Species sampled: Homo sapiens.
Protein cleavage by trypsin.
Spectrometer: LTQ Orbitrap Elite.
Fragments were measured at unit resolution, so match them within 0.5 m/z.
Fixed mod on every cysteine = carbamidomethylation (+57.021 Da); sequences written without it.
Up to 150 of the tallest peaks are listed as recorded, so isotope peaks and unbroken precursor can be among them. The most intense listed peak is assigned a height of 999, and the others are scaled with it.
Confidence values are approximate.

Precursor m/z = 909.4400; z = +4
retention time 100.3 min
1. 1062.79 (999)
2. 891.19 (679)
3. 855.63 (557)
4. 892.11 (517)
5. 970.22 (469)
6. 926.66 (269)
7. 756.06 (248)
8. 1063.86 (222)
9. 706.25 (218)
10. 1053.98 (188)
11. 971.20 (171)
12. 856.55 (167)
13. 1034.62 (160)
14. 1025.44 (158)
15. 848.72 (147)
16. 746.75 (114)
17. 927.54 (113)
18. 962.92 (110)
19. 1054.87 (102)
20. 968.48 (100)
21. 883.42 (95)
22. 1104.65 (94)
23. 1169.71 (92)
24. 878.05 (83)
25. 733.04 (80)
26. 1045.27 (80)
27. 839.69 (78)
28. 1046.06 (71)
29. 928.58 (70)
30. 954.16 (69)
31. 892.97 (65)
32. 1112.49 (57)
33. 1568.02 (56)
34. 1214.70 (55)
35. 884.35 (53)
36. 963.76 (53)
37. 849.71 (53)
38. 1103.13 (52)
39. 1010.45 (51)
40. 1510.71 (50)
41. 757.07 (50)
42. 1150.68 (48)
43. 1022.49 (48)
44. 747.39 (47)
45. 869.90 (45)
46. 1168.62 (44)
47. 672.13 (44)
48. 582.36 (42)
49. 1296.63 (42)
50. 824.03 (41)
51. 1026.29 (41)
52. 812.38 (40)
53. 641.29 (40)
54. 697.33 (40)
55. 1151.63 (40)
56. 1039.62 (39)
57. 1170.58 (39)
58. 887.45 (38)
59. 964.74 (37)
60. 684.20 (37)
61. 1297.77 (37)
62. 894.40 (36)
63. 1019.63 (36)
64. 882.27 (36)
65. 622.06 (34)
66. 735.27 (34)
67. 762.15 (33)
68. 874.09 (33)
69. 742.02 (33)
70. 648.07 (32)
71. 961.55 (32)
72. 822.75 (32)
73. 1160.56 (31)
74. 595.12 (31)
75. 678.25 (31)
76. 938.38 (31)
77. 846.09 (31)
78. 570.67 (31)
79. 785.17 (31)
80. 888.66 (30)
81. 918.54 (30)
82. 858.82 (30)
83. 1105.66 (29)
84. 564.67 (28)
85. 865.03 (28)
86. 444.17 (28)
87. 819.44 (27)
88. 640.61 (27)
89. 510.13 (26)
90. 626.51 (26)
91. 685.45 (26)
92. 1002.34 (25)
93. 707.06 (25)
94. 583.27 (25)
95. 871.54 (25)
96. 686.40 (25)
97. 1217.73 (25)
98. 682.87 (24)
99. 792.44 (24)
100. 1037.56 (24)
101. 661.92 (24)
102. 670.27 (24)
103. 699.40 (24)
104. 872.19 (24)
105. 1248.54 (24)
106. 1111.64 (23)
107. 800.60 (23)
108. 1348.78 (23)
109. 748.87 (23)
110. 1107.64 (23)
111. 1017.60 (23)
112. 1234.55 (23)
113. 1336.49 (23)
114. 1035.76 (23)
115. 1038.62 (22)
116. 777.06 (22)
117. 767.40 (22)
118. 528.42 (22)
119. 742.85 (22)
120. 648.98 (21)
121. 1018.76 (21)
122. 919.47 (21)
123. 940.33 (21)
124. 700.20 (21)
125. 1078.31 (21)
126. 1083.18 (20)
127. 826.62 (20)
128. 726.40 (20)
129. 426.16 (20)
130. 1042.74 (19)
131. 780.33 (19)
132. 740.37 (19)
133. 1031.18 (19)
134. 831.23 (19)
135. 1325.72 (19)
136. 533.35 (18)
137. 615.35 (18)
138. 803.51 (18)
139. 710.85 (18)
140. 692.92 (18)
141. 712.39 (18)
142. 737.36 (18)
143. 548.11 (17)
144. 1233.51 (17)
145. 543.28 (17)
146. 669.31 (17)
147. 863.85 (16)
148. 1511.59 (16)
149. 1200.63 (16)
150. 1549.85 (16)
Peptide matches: {"GISEDSHLESLQDVGQ[+0.9840]SAAPTFM[+15.9949]ISPETVTGTGKK": "50%", "GISEDSHLESLQDVGQSAAPTFM[+15.9949]ISPETVTGTGKK picked at isotope +1": "10%", "none of these": "40%"}
What each peak is under the best match: b21++ or y21++ = 1062.79, y17++ = 891.19, y16++ = 855.63, y19++ = 970.22, y18++ = 926.66, b14++ = 756.06, b13++ = 706.25, y20++ = 1034.62, y20-H2O++ = 1025.44, b16++ = 848.72, b9 = 968.48, b17-H2O++ = 883.42, y11 = 1104.65, b14 = 1510.71, b11 = 1168.62, b12 = 1296.63, b12 isotope = 1297.77, y11 isotope = 1105.66, y12 = 1217.73, y10 = 1017.60, b14 isotope = 1511.59